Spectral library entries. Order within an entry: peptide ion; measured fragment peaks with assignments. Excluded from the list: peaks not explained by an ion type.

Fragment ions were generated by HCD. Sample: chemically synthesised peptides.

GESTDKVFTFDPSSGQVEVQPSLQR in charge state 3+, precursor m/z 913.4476
120.081(10) <imm F>
157.097(5) <PS-CO internal>
159.077(4) <a(2)>
167.082(4) <PS-H2O internal>
175.119(14) <y(1)>
183.113(4) <SL-H2O internal>
185.092(10) <PS internal>
186.086(6) <GQ internal>
187.071(7) <b(2)>
201.124(4) <SL internal>
221.128(5) <FT-CO internal>
226.118(4) <QP internal>
228.135(4) <QV internal>
229.118(6) <VE internal>
244.129(6) <DK internal>
249.121(5) <FT internal>
273.120(5) <SGQ internal>
286.151(5) <y(2)-NH3>
303.177(9) <y(2)>
355.701(5) <y(6)-H2O^2>
364.151(5) <TFD internal>
416.262(4) <y(3)>
426.234(5) <QPSL internal>
457.205(14) <PSSGQ internal>
472.169(4) <b(5)-H2O>
490.176(6) <b(5)>
503.296(7) <y(4)>
556.270(6) <PSSGQV internal>
583.321(11) <y(5)-NH3>
600.347(100) <y(5)>
618.269(6) <b(6)>
699.330(9) <b(7)-H2O>
710.397(7) <y(6)-H2O>
711.385(13) <y(6)-NH3>
717.340(25) <b(7)>
728.405(36) <y(6)>
756.395(4) <y(14)^2>
827.474(41) <y(7)>
864.407(13) <b(8)>
938.506(7) <y(8)-H2O>
939.492(3) <y(8)-NH3>
947.448(5) <b(9)-H2O>
956.516(65) <y(8)>
965.459(6) <b(9)>
1055.583(34) <y(9)>
1112.529(5) <b(10)>
1183.643(5) <y(10)>
1209.538(4) <b(11)-H2O>
1227.553(21) <b(11)>
1240.663(13) <y(11)>
1327.692(6) <y(12)>
1414.726(3) <y(13)>
1511.774(5) <y(14)>
Estimated probability: 99%

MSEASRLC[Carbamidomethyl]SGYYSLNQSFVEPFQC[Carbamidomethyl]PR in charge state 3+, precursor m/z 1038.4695
120.081(18) <imm F>
136.076(51) <imm Y>
173.128(10) <SL-CO internal>
175.120(9) <y(1)>
183.112(4) <SL-H2O internal>
191.084(5) <a(2)>
201.122(5) <SL internal>
207.111(4) <SF-CO internal>
217.134(10) <PF-CO internal>
219.078(4) <b(2)>
228.133(4) <LN internal>
235.107(5) <SF internal>
243.108(9) <NQ internal>
245.127(9) <PF internal>
255.145(16) <y(2)-NH3>
272.171(16) <y(2)>
276.133(7) <FQ internal>
373.187(17) <PFQ internal>
415.175(13) <y(3)-NH3>
419.155(4) <b(4)>
432.202(14) <y(3)>
533.218(8) <PFQC[Carbamidomethyl] internal>
543.230(5) <y(4)-NH3>
560.264(9) <y(4)>
662.291(8) <b(6)>
707.326(11) <y(5)>
787.356(9) <y(6)-NH3>
804.381(100) <y(6)>
907.414(5) <a(8)>
915.416(8) <y(7)-H2O>
933.423(25) <y(7)>
935.408(8) <b(8)>
1032.491(27) <y(8)>
1079.457(14) <b(10)>
1179.557(16) <y(9)>
1214.527(18) <a(11)>
1242.521(13) <b(11)>
1266.591(19) <y(10)>
1405.578(5) <b(12)>
1464.624(7) <a(13)>
1492.616(6) <b(13)>
1508.699(5) <y(12)>
1691.778(4) <y(14)-NH3>
Estimated probability: 99%

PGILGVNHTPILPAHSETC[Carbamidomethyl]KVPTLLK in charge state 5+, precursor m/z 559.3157
110.071(55) <imm H>
127.087(13) <a(2)>
129.102(75) <y(1)-H2O>
130.086(16) <y(1)-NH3>
143.118(20) <GI-CO internal>
147.113(25) <y(1)>
155.082(49) <b(2)>
171.113(14) <GI internal>
181.097(9) <TP-H2O internal>
183.149(34) <PI-CO internal>
199.108(10) <TP internal>
211.144(30) <PI internal>
260.197(14) <y(2)>
268.165(40) <b(3)>
286.194(17) <y(5)^2>
294.182(15) <TPI-H2O internal>
312.192(24) <TPI internal>
324.227(9) <PIL internal>
353.255(8) <a(4)>
373.283(10) <y(3)>
381.253(12) <b(4)>
394.724(18) <b(8)^2>
425.278(13) <TPIL internal>
445.247(20) <b(9)^2>
474.330(11) <y(4)>
527.620(10) <y(14)^3>
537.334(8) <b(6)>
550.322(13) <b(11)^2>
571.381(100) <y(5)>
634.353(11) <b(7)-NH3>
638.351(12) <y(11)^2>
670.456(11) <y(6)>
706.881(16) <y(12)^2>
788.440(8) <b(8)>
790.927(37) <y(14)^2>
847.470(11) <y(15)^2>
Estimated probability: 99%

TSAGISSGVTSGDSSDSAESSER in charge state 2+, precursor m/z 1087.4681
171.076(4) <b(2)-H2O>
175.118(6) <y(1)>
242.112(8) <b(3)-H2O>
299.135(8) <b(4)-H2O>
304.161(4) <y(2)>
317.145(31) <b(4)>
329.181(8) <SAGI internal>
391.193(9) <y(3)>
402.234(31) <a(5)>
412.217(14) <b(5)-H2O>
430.229(20) <b(5)>
478.226(24) <y(4)>
489.265(3) <a(6)>
499.251(8) <b(6)-H2O>
517.261(7) <b(6)>
586.286(4) <b(7)-H2O>
604.292(6) <b(7)>
607.267(14) <y(5)>
643.304(7) <b(8)-H2O>
661.314(8) <b(8)>
678.301(7) <y(6)>
732.382(5) <a(9)>
742.371(12) <b(9)-H2O>
760.382(17) <b(9)>
765.334(19) <y(7)>
843.421(6) <b(10)-H2O>
861.428(7) <b(10)>
872.857(8) <y(18)^2>
880.359(9) <y(8)>
930.446(5) <b(11)-H2O>
948.455(4) <b(11)>
957.909(9) <y(20)^2>
967.394(9) <y(9)>
984.418(6) <y(21)-H2O^2>
993.436(10) <y(21)^2>
1054.426(24) <y(10)>
1078.458(14) <precursor-H2O^2>
1078.964(23) <precursor-NH3^2>
1120.514(5) <b(13)>
1169.444(12) <y(11)>
1226.477(41) <y(12)>
1313.509(53) <y(13)>
1396.550(5) <y(14)-H2O>
1414.552(100) <y(14)>
1513.627(15) <y(15)>
1570.646(33) <y(16)>
1657.671(32) <y(17)>
1726.693(6) <y(18)-H2O>
1744.712(54) <y(18)>
Estimated probability: 99%